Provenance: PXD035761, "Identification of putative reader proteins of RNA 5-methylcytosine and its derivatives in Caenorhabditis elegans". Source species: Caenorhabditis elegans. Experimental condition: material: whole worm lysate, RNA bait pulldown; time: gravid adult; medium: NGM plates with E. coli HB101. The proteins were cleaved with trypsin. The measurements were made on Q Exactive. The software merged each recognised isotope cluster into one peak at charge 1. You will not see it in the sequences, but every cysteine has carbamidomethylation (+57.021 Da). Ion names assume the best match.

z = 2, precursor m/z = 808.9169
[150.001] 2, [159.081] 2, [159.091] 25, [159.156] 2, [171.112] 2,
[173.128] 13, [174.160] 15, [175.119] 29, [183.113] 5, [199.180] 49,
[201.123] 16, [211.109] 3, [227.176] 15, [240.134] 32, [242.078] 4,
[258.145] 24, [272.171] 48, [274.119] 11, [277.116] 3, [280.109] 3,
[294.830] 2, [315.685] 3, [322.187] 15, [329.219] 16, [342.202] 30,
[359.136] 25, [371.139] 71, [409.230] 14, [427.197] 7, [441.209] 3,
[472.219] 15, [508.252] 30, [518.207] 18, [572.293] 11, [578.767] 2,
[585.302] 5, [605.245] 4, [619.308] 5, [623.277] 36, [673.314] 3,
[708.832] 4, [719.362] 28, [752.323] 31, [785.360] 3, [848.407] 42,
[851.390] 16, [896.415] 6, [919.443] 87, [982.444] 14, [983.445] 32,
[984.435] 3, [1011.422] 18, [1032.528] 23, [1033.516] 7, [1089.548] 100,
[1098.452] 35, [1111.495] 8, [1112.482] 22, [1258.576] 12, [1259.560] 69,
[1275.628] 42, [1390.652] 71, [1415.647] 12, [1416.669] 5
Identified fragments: y1 +R at 175.119 | y2 +P at 272.171 | y3 +H at 409.230 | y4 +Y at 572.293 | y5 +F at 719.362 | y6 +E at 848.407 | y7 +A at 919.443 | y8 +L at 1032.528 | y9 +G at 1089.548 | y10 +W at 1275.628 | y11 +D at 1390.652 | b2 +LI at 227.176 | b3 +D at 342.202 | b5 +WG at 585.302 | y8-NH3²⁺ at 508.252 | a2 at 199.180 | internal-GL at 171.112 | internal-EF at 277.116 | internal-DWG at 359.136 | internal-IDWG at 472.219 | imm. W at 159.091
Top hit: LIDWGLAEFYHPR (confidence 99%)
Modifications: none
Monoisotopic mass: 1615.8147 Da
Error: +2.8 ppm
Intensity explained: 53%
Backbone bonds with an ion: 11 of 12
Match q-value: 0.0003